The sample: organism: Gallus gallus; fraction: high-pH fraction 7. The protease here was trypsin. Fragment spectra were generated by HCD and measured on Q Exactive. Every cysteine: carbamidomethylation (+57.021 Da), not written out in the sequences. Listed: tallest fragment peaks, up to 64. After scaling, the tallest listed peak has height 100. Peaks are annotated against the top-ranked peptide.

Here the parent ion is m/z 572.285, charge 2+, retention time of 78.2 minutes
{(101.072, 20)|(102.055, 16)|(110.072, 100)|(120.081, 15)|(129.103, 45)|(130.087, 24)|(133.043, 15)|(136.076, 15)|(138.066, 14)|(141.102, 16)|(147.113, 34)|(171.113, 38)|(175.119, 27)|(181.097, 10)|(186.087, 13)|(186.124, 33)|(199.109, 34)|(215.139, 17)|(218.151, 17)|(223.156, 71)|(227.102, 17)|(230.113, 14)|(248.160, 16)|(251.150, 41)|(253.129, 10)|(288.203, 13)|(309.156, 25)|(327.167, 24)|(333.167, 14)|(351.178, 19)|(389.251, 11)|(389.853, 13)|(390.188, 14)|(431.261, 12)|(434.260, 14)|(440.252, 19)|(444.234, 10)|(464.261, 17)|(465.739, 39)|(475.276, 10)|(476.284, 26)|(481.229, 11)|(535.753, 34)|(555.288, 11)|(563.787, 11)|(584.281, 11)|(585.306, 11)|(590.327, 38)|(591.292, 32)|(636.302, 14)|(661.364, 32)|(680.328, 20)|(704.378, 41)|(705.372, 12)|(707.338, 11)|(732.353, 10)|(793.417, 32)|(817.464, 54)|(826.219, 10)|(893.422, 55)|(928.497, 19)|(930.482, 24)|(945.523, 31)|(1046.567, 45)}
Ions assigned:
147.113 → y1+
248.160 → y2+
636.302 → y5+
707.338 → y6+
893.422 → y7+
251.150 → b2+
129.103 → y1-H2O+
130.087 → y1-NH3+
223.156 → a2+
110.072 → immonium H
133.043 → immonium C(cam)
Match: HIWALCDTK
Certainty: 99%
Molecular formula: C51H78N14O14S; Monoisotopic mass: 1142.5543 Da; Matched intensity: 28%; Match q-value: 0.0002; Neutral mass: 1142.555 Da